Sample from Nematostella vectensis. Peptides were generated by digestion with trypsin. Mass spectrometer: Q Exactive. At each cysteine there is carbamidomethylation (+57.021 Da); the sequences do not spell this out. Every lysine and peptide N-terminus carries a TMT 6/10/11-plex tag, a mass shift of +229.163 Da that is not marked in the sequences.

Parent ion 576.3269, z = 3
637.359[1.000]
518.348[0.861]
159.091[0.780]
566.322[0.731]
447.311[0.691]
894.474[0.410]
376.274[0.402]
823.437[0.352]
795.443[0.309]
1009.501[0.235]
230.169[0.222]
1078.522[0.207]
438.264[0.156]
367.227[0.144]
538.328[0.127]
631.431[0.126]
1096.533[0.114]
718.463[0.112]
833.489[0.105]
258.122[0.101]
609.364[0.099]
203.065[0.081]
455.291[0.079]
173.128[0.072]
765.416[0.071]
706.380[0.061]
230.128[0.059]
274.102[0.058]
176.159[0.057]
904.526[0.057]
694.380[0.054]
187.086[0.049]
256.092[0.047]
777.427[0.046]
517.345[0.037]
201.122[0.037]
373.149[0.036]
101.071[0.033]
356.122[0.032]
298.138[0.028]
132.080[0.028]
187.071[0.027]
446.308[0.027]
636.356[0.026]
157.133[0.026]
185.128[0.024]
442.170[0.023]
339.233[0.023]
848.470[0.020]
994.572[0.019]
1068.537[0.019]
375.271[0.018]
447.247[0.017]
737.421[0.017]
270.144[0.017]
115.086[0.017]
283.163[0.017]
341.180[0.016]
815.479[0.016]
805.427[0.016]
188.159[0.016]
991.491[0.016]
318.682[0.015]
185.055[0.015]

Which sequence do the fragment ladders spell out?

Converting the precursor at m/z 576.3269 (3+) to neutral mass gives 1725.959 Da.

y series (read from the C-terminus; start 19.018, water plus a proton):
y1 376.274: +357.256 = K(+229.16)
y2 447.311: +71.037 = A
y3 518.348: +71.037 = A
y4 631.431: +113.083 = L/I
y5 718.463: +87.032 = S
y6 833.489: +115.026 = D
y7 904.526: +71.037 = A
From: last y ion; to: whole peptide (MH+); difference: 822.44 = a gap of unknown composition

Take a proton (1.007) as the start and read the b series from the N-terminus:
b1 367.227: +366.220 = H with the terminal +229.16
b2 438.264: +71.037 = A
b3 566.322: +128.058 = Q
b4 637.359: +71.037 = A
b5 823.437: +186.078 = W
b6 894.474: +71.037 = A
b7 1009.501: +115.027 = D
b8 1096.533: +87.032 = S

Answer: the peptide is HAQAWADSLAAK, with calculated mass 1725.957 Da. Caveat: nothing in these steps tells L from I.

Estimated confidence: very high, 99%
Labelled peaks: 376.274 [y1], 447.311 [y2], 518.348 [y3], 631.431 [y4], 718.463 [y5], 833.489 [y6], 904.526 [y7], 367.227 [b1], 438.264 [b2], 566.322 [b3], 637.359 [b4], 823.437 [b5], 894.474 [b6], 1009.501 [b7], 1096.533 [b8], 815.479 [y6-H2O], 805.427 [b5-H2O], 991.491 [b7-H2O], 1078.522 [b8-H2O], 339.233 [a1], 538.328 [a3], 609.364 [a4], 795.443 [a5], 1068.537 [a8], 157.133 [internal-LA-CO], 173.128 [internal-SL-CO], 185.055 [internal-DS-H2O], 185.128 [internal-LA], 187.071 [internal-AD], 201.122 [internal-SL], 203.065 [internal-DS], 230.128 [internal-AW-CO], 256.092 [internal-ADS-H2O], 258.122 [internal-AW], 274.102 [internal-ADS], 373.149 [internal-WAD], 101.071 [imm. Q], 159.091 [imm. W], 230.169 [intact tag]